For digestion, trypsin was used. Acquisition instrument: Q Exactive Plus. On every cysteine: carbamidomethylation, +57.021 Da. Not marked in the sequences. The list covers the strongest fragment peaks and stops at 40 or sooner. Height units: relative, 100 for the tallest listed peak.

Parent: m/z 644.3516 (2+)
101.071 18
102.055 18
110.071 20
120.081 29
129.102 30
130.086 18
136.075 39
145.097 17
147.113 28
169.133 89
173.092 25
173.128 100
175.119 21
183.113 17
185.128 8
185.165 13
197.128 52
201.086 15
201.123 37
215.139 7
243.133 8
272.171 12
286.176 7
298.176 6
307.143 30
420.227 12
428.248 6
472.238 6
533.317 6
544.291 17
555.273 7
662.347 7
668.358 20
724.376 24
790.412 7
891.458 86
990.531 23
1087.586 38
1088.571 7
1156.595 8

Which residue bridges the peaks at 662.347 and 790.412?
Measured gap 128.065 versus residue mass 128.059: a match to glutamine (Q).

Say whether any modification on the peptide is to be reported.
Negative.

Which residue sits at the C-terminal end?
K, lysine.

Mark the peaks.
147.113 (y1), 307.143 (y2), 420.227 (y3), 533.317 (y4), 662.347 (y5), 790.412 (y6), 891.458 (y7), 990.531 (y8), 1087.586 (y9), 544.291 (y9++), 201.123 (b2), 298.176 (b3), 129.102 (y1-H2O), 130.086 (y1-NH3), 183.113 (b2-H2O), 173.128 (a2), 169.133 (internal-PV-CO), 197.128 (internal-PV), 215.139 (internal-EL-CO), 243.133 (internal-EL), 472.238 (internal-TQEL), 555.273 (internal-PVTQE), 668.358 (internal-PVTQEL), 101.071 (immonium Q), 102.055 (immonium E)

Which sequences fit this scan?
1. SIPVTQELICK	very high

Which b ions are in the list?
b2 and b3.